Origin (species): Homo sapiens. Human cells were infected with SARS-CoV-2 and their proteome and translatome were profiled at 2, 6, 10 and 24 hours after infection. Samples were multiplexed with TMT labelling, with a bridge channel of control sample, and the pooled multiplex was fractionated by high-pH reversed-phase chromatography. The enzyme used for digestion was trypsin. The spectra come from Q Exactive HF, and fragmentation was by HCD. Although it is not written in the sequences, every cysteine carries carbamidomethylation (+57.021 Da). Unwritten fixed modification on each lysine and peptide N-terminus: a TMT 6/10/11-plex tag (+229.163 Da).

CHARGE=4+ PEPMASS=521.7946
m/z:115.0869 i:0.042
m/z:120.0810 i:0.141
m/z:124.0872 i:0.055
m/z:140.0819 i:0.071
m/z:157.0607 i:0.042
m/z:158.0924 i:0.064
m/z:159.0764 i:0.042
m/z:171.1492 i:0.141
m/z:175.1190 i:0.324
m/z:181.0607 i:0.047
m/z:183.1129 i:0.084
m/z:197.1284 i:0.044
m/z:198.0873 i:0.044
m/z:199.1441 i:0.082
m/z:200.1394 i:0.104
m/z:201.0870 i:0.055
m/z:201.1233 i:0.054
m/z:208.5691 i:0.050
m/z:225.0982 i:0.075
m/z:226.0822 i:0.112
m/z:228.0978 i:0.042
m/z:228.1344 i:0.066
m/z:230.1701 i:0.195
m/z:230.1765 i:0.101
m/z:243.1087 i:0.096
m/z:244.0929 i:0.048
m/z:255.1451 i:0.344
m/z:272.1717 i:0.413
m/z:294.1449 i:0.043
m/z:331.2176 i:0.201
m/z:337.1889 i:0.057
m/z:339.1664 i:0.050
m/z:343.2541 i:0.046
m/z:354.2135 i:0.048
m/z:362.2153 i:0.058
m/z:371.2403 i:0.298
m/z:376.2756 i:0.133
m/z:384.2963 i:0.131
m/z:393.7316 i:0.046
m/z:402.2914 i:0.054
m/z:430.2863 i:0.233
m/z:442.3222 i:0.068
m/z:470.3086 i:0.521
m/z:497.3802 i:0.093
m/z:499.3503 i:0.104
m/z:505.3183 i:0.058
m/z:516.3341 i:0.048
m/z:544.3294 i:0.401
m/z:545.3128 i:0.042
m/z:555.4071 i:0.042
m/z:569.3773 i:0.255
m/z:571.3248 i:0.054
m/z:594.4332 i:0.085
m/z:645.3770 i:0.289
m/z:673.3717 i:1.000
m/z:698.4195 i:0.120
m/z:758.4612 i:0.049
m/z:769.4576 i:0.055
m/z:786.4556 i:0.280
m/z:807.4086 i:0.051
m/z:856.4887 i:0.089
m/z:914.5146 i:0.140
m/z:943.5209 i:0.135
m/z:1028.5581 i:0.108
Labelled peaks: 158.09 is y(1)-NH3+; 159.08 is int SA; 171.15 is int VV-CO; 175.12 is y(1)+; 183.11 is int LS-H2O; 197.13 is int VP; 199.14 is int VV; 200.14 is int NL-CO; 201.09 is int AE; 201.12 is int LS; 226.08 is int NE-H2O; 228.13 is int NL; 230.17 is whole tag; 243.11 is int QN; 244.09 is int NE; 255.15 is y(2)-NH3+; 272.17 is y(2)+; 331.22 is b(1)+; 354.21 is y(3)-NH3+; 371.24 is y(3)+; 402.29 is a(2)+; 430.29 is b(2)+; 470.31 is y(4)+; 516.33 is a(3)+; 544.33 is b(3)+; 569.38 is y(5)+; 645.38 is a(4)+; 673.37 is b(4)+; 698.42 is y(6)+; 758.46 is a(5)+; 769.46 is y(7)+; 786.46 is b(5)+; 856.49 is y(8)+; 914.51 is b(6)+; 943.52 is y(9)+; 1028.56 is b(7)+
Likeliest peptide: TVNELQNLSSAEVVVPR [confident]
Modified residues: only the fixed ones
Formula: C87[13C]4H155N24[15N]O30
Error: +0.8 ppm
Explained intensity: 78%
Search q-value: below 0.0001